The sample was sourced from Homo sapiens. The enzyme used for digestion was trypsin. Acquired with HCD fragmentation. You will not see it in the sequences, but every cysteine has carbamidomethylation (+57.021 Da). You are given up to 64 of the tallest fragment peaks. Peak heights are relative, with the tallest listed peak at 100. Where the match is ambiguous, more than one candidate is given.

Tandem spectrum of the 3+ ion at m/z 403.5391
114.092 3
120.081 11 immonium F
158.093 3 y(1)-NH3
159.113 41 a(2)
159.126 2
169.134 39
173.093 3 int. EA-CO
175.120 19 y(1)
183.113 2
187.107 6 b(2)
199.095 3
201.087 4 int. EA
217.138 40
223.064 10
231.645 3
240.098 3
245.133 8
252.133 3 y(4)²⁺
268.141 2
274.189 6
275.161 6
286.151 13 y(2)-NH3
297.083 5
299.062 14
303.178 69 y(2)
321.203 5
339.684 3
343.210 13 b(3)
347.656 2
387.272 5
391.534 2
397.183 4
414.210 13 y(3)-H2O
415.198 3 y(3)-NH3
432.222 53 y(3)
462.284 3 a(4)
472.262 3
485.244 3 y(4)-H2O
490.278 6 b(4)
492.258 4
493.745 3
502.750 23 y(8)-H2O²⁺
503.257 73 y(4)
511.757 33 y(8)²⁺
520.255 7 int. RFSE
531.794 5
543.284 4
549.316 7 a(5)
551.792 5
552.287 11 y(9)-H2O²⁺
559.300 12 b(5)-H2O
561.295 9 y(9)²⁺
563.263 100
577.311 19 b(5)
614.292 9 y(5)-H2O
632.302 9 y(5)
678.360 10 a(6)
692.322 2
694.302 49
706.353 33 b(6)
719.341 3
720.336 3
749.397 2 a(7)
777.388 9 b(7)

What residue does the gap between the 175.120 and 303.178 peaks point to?
The residue mass of glutamine (Q) is 128.059, which matches the gap of 128.058.

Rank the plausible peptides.
SVRFSEAEQR
Reliability: 99%

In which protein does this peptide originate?
DNA replication licensing factor MCM7 (MCM7, P33993), residues 674 to 683.